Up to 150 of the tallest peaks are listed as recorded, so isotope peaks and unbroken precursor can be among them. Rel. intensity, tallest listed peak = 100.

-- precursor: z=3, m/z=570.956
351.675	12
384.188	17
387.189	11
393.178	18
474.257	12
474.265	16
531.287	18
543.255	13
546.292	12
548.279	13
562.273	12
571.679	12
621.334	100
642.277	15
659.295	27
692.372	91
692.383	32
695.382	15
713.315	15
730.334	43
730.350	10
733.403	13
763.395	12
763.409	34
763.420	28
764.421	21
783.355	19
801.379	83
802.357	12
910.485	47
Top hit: SDKAEQAAFAAFDALR, 90%
PTMs: none
Formula: C75H115N21O25
Bond coverage: 7 of 15
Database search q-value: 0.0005
Neutral mass: 1709.846 Da
Peaks accounted for: 474.27 is y4 | 621.33 is y5 | 692.37 is y6 | 763.41 is y7 | 910.49 is y8 | 659.30 is b6 | 730.33 is b7 | 801.38 is b8 | 384.19 is b4-H2O | 642.28 is b6-NH3 | 713.32 is b7-NH3 | 783.36 is b8-H2O

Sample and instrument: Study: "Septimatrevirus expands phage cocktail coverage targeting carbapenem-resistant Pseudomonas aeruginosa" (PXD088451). Proteins were digested with trypsin. Acquired on timsTOF HT.